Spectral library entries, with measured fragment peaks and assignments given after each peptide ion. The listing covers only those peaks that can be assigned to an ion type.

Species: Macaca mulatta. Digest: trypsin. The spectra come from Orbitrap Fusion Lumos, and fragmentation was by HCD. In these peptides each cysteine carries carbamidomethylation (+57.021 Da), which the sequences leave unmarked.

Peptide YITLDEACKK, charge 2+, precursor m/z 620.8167
-----
129.102	21 (y1-H2O)
136.076	35 (immonium Y)
187.145	7 (internal IT-CO)
215.139	7 (internal IT)
249.160	81 (a2)
277.156	22 (b2)
378.202	5 (b3)
482.747	14 (y8^2)
539.285	9 (y9^2)
635.321	6 (y5)
750.347	25 (y6)
863.432	20 (y7)
964.480	100 (y8)
-----
Estimated confidence: 99%

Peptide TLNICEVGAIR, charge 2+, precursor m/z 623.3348
-----
133.043	4 (immonium C(cam))
175.120	10 (y1)
187.144	74 (a2)
200.139	27 (internal LN-CO)
215.140	21 (b2)
228.135	14 (internal LN)
288.204	5 (y2)
311.170	5 (b3-H2O)
329.183	32 (b3)
402.707	8 (y7^2)
416.263	20 (y4)
515.332	13 (y5)
644.375	22 (y6)
804.405	100 (y7)
917.486	36 (y8)
1014.511	8 (y9-NH3)
1031.530	67 (y9)
-----
Estimated confidence: 99%

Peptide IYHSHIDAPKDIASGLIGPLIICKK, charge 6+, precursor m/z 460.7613
-----
171.113	7 (internal GL)
183.149	14 (internal PL-CO)
211.144	8 (internal PL)
249.160	15 (a2)
268.166	19 (internal IGP)
275.209	9 (y2)
289.134	10 (internal CK)
381.251	9 (internal LIGP)
414.215	7 (b3)
433.712	7 (b7^2)
435.240	20 (y3)
436.276	43 (y7^2)
464.787	100 (y8^2)
521.330	33 (y9^2)
548.325	44 (y4)
638.308	10 (b5)
639.317	12 (b11^2)
661.409	48 (y5)
751.389	7 (b6)
774.493	30 (y6)
794.401	9 (b15-H2O^2)
794.901	11 (b15-H2O^2 M+1)
803.407	25 (b15^2)
866.419	12 (b7)
871.544	7 (y7)
928.567	14 (y8)
937.454	29 (b8)
-----
Estimated confidence: 99%

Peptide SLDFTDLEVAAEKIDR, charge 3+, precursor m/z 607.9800
-----
173.129	100 (a2)
175.119	6 (y1)
201.124	24 (b2)
229.119	3 (internal LD)
235.109	11 (internal DF-CO)
263.104	6 (internal DF)
316.152	16 (b3)
364.153	4 (internal DFT)
459.210	3 (internal TDLE)
479.181	6 (internal DFTD)
531.326	5 (y4)
564.271	4 (b5)
572.325	9 (y10^2)
629.844	10 (y11^2)
660.370	5 (y5)
680.366	26 (y12^2)
731.411	15 (y6)
753.898	14 (y13^2)
802.444	30 (y7)
802.912	5 (y14-NH3^2)
811.416	34 (y14^2)
901.518	27 (y8)
1030.563	23 (y9)
1143.651	6 (y10)
1258.686	4 (y11)
1359.710	4 (y12)
-----
Estimated confidence: 99%